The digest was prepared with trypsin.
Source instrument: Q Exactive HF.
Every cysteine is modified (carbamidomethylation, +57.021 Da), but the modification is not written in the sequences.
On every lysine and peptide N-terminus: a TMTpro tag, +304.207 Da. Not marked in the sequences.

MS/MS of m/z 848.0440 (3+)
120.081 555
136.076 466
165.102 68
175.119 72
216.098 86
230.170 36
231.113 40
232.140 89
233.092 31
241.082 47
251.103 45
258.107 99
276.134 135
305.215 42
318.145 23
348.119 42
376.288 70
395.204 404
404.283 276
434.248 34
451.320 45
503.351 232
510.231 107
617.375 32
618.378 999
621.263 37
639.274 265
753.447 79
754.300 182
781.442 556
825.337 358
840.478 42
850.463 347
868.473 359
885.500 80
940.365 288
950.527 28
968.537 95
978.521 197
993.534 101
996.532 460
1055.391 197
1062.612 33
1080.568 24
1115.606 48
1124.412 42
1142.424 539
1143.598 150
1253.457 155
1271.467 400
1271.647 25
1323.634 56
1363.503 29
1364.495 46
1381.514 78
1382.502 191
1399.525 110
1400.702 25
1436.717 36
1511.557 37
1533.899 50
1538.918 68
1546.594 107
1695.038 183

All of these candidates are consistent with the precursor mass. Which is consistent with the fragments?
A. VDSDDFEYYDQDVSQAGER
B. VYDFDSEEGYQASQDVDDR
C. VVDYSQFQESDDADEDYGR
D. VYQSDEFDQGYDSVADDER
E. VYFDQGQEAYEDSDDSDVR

The answer is VVDYSQFQESDDADEDYGR, option C. The matched b and y ions number 2 for A, 2 for B, 21 for C, 2 for D and 3 for E.

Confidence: 99%
Assigned peaks: 120.081 (immonium F) | 136.076 (immonium Y) | 175.119 (y1) | 216.098 (internal-SQ) | 232.140 (y2) | 233.092 (internal-YS-H2O) | 251.103 (internal-YS) | 258.107 (internal-QE) | 276.134 (internal-QF) | 305.215 (cleaved tag) | 376.288 (a1) | 395.204 (y3) | 404.283 (b1) | 503.351 (b2) | 510.231 (y4) | 618.378 (b3) | 621.263 (y5-H2O) | 639.274 (y5) | 753.447 (a4) | 754.300 (y6) | 781.442 (b4) | 825.337 (y7) | 840.478 (a5) | 850.463 (b5-H2O) | 868.473 (b5) | 940.365 (y8) | 968.537 (a6) | 978.521 (b6-H2O) | 996.532 (b6) | 1055.391 (y9) | 1115.606 (a7) | 1124.412 (y10-H2O) | 1142.424 (y10) | 1143.598 (b7) | 1253.457 (y11-H2O) | 1271.467 (y11) | 1381.514 (y12-H2O) | 1382.502 (y12-NH3) | 1399.525 (y12) | 1400.702 (b9) | 1546.594 (y13)